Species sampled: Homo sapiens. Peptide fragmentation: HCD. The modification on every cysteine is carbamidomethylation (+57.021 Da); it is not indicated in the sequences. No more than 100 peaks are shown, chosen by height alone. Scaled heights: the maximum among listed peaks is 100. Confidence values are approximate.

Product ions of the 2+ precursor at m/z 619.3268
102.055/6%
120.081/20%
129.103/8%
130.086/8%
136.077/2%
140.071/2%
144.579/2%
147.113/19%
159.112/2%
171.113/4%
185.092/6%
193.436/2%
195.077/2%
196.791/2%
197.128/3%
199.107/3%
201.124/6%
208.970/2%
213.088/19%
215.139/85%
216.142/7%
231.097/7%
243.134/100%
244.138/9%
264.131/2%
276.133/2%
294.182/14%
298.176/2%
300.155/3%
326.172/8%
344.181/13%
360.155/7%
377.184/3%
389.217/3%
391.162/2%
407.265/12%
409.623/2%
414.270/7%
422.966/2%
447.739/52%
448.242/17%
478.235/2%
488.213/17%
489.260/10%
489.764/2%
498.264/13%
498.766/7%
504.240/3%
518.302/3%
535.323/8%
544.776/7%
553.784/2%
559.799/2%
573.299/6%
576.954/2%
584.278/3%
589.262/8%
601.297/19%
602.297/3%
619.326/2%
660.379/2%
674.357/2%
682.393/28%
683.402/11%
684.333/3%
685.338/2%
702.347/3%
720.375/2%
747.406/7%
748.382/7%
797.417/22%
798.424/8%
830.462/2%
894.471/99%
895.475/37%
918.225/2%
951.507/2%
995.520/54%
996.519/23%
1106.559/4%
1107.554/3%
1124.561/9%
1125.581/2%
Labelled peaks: 243.134 -> b2 | 894.471 -> y7 | 215.139 -> a2 | 995.520 -> y8 | 447.739 -> y7(2+) | 895.475 -> y7 isotope | 682.393 -> y5 | 996.519 -> y8 isotope | 797.417 -> y6 | 120.081 -> imm(F) | 213.088 -> internal-PD | 601.297 -> internal-PDFQL | 147.113 -> y1 | 448.242 -> y7(2+) isotope | 488.213 -> internal-PDFQ | 294.182 -> y2 | 344.181 -> b3 | 498.264 -> y8(2+) | 407.265 -> y3 | 683.402 -> y5 isotope | 489.260 -> y8-18(2+) | 1124.561 -> y9 | 244.138 -> b2 isotope | 798.424 -> y6 isotope | 129.103 -> y1-18 | 326.172 -> b3-18 | 535.323 -> y4 | 130.086 -> y1-17 | 498.766 -> y8(2+) isotope | 231.097 -> internal-ET | 360.155 -> internal-PDF | 216.142 -> a2 isotope | 102.055 -> imm(E) | 185.092 -> internal-PD-28 | 171.113 -> internal-TP-28 | 1106.559 -> y9-18 | 389.217 -> internal-FQL | 199.107 -> internal-TP | 1107.554 -> y9-18 isotope | 518.302 -> y4-17 | 602.297 -> internal-PDFQL isotope | 276.133 -> internal-FQ | 391.162 -> internal-DFQ | 489.764 -> y8-18(2+) isotope | 553.784 -> y9-18(2+) | 619.326 -> precursor(2+)
Putative peptide: LETPDFQLFK
Match confidence: 99%
Alternative assignments: none close
Intensity explained: 88%
Protein: Alpha-1B-glycoprotein (A1BG, P04217)
Location: 53-62
Organism: Homo sapiens
Stretches of unproven order: none